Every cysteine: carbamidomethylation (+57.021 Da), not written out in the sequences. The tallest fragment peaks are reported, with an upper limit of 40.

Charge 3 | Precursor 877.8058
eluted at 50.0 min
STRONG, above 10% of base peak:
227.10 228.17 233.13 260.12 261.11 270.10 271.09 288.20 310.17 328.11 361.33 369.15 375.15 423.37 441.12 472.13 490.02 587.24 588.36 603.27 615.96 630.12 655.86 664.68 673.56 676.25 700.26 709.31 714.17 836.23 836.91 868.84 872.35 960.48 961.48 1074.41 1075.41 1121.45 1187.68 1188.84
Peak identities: 260.12 y(2), 361.33 y(3), 490.02 y(4), 587.24 y(5), 700.26 y(6), 960.48 y(8), 1074.41 y(9), 1187.68 y(10), 288.20 b(2), 1121.45 b(9), 630.12 b(10) 2+, 673.56 b(11) 2+, 836.91 b(14) 2+, 270.10 b(2)-H2O, 369.15 b(3)-H2O, 472.13 y(4)-H2O or a(4), 664.68 b(11)-H2O 2+ or b(11)-NH3 2+, 714.17 b(12)-H2O 2+ or b(12)-NH3 2+, 588.36 y(5) iso1, 961.48 y(8) iso1
Best match: WTVLHDLQQHSVINPYIPETIK
Assignment confidence: confident
Other contenders: none
Mods: none | Formula: C122H187N31O34 | Error: +3.8 ppm | Bond coverage: 12 of 21 | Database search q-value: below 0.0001 | Taxon: Bacillus subtilis | Measured neutral mass: 2630.396 Da

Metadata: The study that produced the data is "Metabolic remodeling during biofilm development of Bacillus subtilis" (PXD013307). The sample was sourced from Bacillus subtilis subsp. subtilis NCIB 3610 = ATCC 6051 = DSM 10. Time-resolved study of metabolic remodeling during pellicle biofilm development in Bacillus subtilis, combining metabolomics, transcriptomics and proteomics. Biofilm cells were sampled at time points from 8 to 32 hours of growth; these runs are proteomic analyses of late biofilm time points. Recorded for this sample: strain: NCIB 3610; material: pellicle biofilm cells; time: 32 h. The protease here was trypsin. Fragmentation was done with HCD. Fragment masses are of low resolution, good to about 0.5 m/z.